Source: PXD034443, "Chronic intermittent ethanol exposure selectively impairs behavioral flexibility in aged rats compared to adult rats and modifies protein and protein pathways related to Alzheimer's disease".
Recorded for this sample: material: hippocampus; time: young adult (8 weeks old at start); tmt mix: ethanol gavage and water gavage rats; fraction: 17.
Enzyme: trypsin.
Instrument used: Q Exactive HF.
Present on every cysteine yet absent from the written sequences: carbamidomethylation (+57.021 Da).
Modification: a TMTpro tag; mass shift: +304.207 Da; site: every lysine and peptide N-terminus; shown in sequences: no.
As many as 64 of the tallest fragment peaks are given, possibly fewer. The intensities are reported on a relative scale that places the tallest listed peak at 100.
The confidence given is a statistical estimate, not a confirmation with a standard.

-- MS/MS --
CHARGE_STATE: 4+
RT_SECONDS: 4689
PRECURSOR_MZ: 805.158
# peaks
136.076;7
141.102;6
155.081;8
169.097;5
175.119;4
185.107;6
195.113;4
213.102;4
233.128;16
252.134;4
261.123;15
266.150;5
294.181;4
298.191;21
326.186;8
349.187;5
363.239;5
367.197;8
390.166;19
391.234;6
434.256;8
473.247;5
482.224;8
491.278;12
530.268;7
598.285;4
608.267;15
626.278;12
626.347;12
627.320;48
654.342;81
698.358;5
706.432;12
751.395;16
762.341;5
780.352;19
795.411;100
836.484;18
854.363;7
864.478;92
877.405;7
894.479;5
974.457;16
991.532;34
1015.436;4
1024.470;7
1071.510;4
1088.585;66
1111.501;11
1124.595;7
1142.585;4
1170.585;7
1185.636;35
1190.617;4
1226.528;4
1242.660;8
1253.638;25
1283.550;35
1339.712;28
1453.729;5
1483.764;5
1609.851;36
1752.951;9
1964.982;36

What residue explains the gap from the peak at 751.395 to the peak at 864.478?
Peak-to-peak difference 113.083; matches leucine or isoleucine (L/I), residue mass 113.084.

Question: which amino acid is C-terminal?
It is arginine (R).

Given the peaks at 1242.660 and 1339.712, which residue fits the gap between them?
The gap comes to 97.052. The residue that fits is proline (P), residue mass 97.053.

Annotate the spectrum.
175.119 [y1] | 473.247 [y5] | 530.268 [y6] | 627.320 [y7] | 698.358 [y8] | 795.411 [y9] | 894.479 [y10] | 991.532 [y11] | 1088.585 [y12] | 1185.636 [y13] | 1242.660 [y14] | 1339.712 [y15] | 1483.764 [y17] | 1964.982 [y22] | 434.256 [b1] | 491.278 [b2] | 654.342 [b3] | 751.395 [b4] | 864.478 [b5] | 1124.595 [b7] | 1253.638 [b8] | 626.347 [a3] | 836.484 [a5] | 141.102 [internal PA-CO] | 155.081 [internal PG] | 169.097 [internal PA] | 195.113 [internal PP] | 233.128 [internal YP-CO] | 252.134 [internal PGP] | 261.123 [internal YP] | 266.150 [internal PPA] | 294.181 [internal PPV] | 349.187 [internal PGPP] | 367.197 [internal PPAT] | 390.166 [internal PYE] | 391.234 [internal PPPV] | 482.224 [internal PPATD] | 136.076 [immonium Y]

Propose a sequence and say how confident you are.
EGYPLPYEPPATDGSPGPPPVPAPGPGSGR
Chance of being right: 99%
Alternative assignments: none found

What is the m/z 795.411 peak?
You are looking at y9 at m/z 795.411, which corresponds to the last 9 residues (PAPGPGSGR), charge 1+.

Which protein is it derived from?
Disks large-associated protein 3 (Dlgap3, P97838), residues 739 to 768.

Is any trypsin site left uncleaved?
The peptide contains none.

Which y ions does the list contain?
y1, y5, y6, y7, y8, y9, y10, y11, y12, y13, y14, y15, y17 and y22.